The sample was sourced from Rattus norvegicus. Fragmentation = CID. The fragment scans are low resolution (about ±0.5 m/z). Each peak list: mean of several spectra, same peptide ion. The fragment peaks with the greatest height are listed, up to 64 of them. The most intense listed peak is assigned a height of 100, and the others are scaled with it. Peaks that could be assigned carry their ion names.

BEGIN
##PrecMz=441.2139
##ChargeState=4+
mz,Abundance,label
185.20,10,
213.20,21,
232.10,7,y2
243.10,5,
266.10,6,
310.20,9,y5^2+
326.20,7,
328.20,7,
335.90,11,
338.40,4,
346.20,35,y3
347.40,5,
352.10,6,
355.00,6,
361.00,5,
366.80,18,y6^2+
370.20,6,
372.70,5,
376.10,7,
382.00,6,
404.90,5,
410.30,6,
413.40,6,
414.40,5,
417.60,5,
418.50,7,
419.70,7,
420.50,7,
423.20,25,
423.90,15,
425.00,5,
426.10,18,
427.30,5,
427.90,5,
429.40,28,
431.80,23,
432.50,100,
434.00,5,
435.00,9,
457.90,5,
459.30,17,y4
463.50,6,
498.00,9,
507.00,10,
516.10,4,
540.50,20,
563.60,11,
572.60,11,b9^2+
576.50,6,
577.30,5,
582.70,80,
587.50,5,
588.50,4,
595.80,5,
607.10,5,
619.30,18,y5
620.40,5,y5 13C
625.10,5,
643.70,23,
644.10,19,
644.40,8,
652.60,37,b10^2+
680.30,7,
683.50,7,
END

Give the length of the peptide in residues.
14 amino acid residues.

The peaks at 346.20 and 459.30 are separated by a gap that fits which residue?
It works out to 113.10, which fits leucine or isoleucine (L/I) (residue mass 113.08).

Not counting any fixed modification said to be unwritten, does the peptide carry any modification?
Yes. Modification entry: carbamidomethylation on C10.

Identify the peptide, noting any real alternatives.
QKQEYEHSIC(cam)INGR (99%)